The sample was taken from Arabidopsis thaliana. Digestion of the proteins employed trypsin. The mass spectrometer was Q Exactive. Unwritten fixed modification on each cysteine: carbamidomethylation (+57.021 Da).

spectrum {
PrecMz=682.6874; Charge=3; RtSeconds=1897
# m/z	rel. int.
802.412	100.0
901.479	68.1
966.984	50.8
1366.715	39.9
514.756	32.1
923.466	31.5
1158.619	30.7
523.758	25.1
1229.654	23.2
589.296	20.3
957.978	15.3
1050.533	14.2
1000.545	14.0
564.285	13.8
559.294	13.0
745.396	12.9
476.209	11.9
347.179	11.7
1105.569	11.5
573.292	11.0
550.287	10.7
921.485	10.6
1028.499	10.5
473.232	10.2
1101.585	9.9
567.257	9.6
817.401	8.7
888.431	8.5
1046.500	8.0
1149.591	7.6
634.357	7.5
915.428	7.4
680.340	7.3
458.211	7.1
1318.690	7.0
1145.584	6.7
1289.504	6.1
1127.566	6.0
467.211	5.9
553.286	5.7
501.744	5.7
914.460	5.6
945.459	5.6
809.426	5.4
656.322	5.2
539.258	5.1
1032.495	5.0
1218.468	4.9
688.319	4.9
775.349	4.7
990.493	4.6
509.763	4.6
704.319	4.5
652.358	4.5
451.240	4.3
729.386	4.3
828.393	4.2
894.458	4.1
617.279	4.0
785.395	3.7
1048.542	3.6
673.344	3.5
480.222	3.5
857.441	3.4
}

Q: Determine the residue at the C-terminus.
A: R (arginine).

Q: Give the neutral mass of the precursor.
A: From (m/z − 1.00728) × 3 we get 2045.040 Da.

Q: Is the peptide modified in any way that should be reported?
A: Yes. Mods: formylation on K15.

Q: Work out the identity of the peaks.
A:
476.21 y4
589.30 y5 +L
745.40 y6 +K(fo)
802.41 y7 +G
901.48 y8 +V
451.24 y8++
1000.55 y9 +V
1101.59 y10 +T
1158.62 y11 +G
1229.65 y12 +A
1366.72 y13 +H
923.47 y18++
966.98 y19++ +S
567.26 b6
680.34 b7 +I
817.40 b8 +H
888.43 b9 +A
945.46 b10 +G
473.23 b10++
1046.50 b11 +T
523.76 b11++
1145.58 b12 +V
573.29 b12++
729.39 b15++ +VGK(fo)
785.40 y7-NH3
857.44 y16-H2O++
914.46 y18-H2O++
957.98 y19-H2O++
1028.50 b11-H2O
514.76 b11-H2O++
1127.57 b12-H2O
564.29 b12-H2O++
539.26 a6

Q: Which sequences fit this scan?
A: LSGGDHIHAGTVVGK(fo)LEGDR
P(correct): 90%
Lower-ranked matches: none close

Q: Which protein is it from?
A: Ribulose bisphosphate carboxylase large chain (rbcL, O03042), residues 320 to 339.